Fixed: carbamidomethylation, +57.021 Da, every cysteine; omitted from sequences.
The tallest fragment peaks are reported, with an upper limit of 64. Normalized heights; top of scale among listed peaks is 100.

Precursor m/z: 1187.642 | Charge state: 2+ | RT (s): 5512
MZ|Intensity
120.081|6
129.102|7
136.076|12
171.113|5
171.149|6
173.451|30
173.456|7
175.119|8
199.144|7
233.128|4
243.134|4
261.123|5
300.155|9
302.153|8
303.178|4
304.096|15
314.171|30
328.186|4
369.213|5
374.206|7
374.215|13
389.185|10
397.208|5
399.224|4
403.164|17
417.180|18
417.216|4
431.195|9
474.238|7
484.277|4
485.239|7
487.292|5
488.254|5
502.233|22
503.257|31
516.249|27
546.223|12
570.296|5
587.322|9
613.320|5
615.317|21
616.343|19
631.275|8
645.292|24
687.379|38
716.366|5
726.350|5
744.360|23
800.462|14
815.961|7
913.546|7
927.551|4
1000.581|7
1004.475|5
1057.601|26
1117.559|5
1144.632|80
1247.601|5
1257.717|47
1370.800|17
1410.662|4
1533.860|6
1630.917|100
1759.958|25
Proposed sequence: VVDMGIEPYLISGSLIAIEAQR
Certainty: very high, 99%
Modifications: none; Monoisotopic mass: 2373.2614 Da; Matched intensity: 79%; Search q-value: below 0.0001; Taxon: Sulfurospirillum multivorans; Neutral mass: 2373.269 Da
Fragment matches: immonium Y = 136.076, internal-GI = 171.113, a2 = 171.149, y1 = 175.119, b2 = 199.144, internal-PY-CO = 233.128, internal-IE = 243.134, internal-PY = 261.123, internal-GIE = 300.155, internal-MGI = 302.153, y2 = 303.178, internal-DMG = 304.096, b3 = 314.171, internal-PYL = 374.206, y3 = 374.215, internal-GIEP = 397.208, internal-VDMG = 403.164, internal-DMGI = 417.180, internal-MGIE = 431.195, a5 = 474.238, internal-PYLI = 487.292, b5 = 502.233, y4 = 503.257, a6 = 587.322, b6 = 615.317, y5 = 616.343, y6 = 687.379, a7 = 716.366, b7-H2O = 726.350, b7 = 744.360, y7 = 800.462, y15++ = 815.961, y8 = 913.546, y9 = 1000.581, b9 = 1004.475, y10 = 1057.601, b10 = 1117.559, y11 = 1144.632, y12 = 1257.717, y13 = 1370.800, y14 = 1533.860, y15 = 1630.917, y16 = 1759.958

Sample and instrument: The study covers Sulfurospirillum multivorans and Sulfurospirillum cavolei NBRC 109482. Proteomics of Sulfurospirillum multivorans and Sulfurospirillum cavolei to study fermentative hydrogen production. Cells were grown on pyruvate alone (fermentation) or pyruvate with fumarate as electron acceptor (respiration), and their proteomes were compared to identify the hydrogenase and enzymes involved in fermentation. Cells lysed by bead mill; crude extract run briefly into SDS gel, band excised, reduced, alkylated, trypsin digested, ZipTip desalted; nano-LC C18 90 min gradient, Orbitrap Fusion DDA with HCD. Sample conditions: material: cells; extract: crude extract, short SDS gel cleanup. The digest was prepared with trypsin. Measured on Orbitrap Fusion (HCD).